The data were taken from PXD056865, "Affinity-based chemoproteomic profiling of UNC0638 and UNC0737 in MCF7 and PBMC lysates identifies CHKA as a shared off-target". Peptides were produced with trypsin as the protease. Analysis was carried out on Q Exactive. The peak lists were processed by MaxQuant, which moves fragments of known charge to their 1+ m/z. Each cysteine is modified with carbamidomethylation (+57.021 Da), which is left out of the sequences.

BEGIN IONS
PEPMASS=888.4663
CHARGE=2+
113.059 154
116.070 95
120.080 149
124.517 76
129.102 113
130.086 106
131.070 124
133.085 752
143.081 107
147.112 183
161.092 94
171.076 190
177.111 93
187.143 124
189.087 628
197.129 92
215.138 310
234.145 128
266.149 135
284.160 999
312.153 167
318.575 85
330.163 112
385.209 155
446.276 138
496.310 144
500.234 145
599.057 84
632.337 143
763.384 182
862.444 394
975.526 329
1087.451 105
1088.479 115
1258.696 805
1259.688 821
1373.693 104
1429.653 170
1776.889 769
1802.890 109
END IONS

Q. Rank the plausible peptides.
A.
  STITDPSVIVMADWLK: 0.99

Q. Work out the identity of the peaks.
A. y1-H2O (129.102), y1-NH3 (130.086), y1 (147.112), a2 (161.092), b2-H2O (171.076), internal TI-CO (187.143), b2 (189.087), internal TI-H2O (197.129), internal TI (215.138), b3-H2O (284.160), internal ITD-H2O (312.153), internal ITD (330.163), b4-H2O (385.209), y3 (446.276), internal PSVIV (496.310), b5-H2O (500.234), y5 (632.337), y6 (763.384), y7 (862.444), y8 (975.526), y11 (1258.696), y12 (1373.693)

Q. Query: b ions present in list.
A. b2.

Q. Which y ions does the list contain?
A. y1, y3, y5, y6, y7, y8, y11 and y12.